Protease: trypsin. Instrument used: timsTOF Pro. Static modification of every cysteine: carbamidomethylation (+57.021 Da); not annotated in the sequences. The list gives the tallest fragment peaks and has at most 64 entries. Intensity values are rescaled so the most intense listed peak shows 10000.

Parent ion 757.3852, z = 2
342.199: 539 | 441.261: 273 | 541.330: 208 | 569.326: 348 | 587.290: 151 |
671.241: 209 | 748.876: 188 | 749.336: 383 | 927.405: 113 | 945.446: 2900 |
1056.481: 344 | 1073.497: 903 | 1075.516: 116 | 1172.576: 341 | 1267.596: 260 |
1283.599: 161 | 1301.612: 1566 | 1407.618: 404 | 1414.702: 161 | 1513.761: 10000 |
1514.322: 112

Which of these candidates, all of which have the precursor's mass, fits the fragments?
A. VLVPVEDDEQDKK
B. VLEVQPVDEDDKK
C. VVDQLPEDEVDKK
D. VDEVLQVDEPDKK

B, peptide VLEVQPVDEDDKK. How many b and y ions match? 2 for A, 8 for B, 1 for C and 1 for D.

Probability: 99%
Fragment assignments: b3 = 342.20, b4 = 441.26, a5 = 541.33, b5 = 569.33, precursor-NH3^2 = 748.88, y6 = 749.34, y8 = 945.45, y9-NH3 = 1056.48, y9 = 1073.50, y10 = 1172.58, y11-H2O = 1283.60, y11 = 1301.61, y12 = 1414.70, precursor = 1513.76